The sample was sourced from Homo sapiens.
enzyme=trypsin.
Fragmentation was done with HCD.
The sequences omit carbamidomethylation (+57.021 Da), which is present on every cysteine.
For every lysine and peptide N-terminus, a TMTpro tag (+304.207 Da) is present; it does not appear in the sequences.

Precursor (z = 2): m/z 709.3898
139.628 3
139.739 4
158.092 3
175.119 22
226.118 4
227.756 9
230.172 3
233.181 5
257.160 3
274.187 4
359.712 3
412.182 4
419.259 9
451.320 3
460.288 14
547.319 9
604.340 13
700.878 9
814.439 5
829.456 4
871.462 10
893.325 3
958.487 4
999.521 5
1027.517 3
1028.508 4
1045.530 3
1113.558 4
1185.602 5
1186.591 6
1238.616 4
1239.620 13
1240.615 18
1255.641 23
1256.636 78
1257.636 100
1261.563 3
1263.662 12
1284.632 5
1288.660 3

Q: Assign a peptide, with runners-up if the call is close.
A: NQGPQESVVR, secure, 99%

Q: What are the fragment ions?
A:
m/z 158.092: y(1)-NH3
m/z 175.119: y(1)
m/z 257.160: y(2)-NH3
m/z 274.187: y(2)
m/z 412.182: internal-GPQE
m/z 419.259: b(1)
m/z 460.288: y(4)
m/z 547.319: b(2)
m/z 604.340: b(3)
m/z 700.878: precursor-NH3(2+)
m/z 814.439: y(7)
m/z 829.456: b(5)
m/z 871.462: y(8)
m/z 958.487: b(6)
m/z 999.521: y(9)
m/z 1027.517: b(7)-H2O
m/z 1028.508: b(7)-NH3
m/z 1045.530: b(7)